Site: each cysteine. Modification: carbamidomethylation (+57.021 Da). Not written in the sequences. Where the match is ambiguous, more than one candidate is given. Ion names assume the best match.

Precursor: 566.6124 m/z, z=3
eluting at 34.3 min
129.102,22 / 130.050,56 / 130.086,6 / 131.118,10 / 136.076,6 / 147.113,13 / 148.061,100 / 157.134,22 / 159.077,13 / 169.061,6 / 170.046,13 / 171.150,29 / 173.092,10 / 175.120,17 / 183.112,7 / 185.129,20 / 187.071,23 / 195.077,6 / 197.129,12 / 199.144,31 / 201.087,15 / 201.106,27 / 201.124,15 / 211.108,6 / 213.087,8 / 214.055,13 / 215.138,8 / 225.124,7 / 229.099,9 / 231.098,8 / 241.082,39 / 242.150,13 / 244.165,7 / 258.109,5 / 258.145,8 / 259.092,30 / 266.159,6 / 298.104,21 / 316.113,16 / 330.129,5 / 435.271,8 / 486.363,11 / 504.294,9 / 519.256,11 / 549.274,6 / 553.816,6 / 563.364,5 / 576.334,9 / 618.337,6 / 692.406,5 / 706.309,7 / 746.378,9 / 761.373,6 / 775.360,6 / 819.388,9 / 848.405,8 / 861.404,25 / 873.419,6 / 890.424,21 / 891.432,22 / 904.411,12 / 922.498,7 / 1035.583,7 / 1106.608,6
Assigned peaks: y1 at 148.061; y1-H2O at 130.050; b2 at 199.144; y2-H2O at 259.092; a2 at 171.150; y3-H2O at 316.113; b4 at 435.271; b8 at 922.498; b9 at 1035.583; b10++ at 553.816; b10 at 1106.608; b11++ at 618.337; b5 at 563.364; internal AEE at 330.129; b6 at 692.406
What it could be:
  VVVHKETELAEEGEE | near certain
Mods: none
Molecular formula: C72H116N18O29
Protein: Band 4.1-like protein 2 (Epb41l2, O70318)
Species: Mus musculus
Residues the ladder does not order: V3-H4, T7-E8, E12-E14

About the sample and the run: The study covers Bos taurus and Mus musculus. Sample conditions: material: retina serial section; section number: 6. Enzyme: trypsin. Spectra were acquired by HCD fragmentation; the instrument was Q Exactive HF.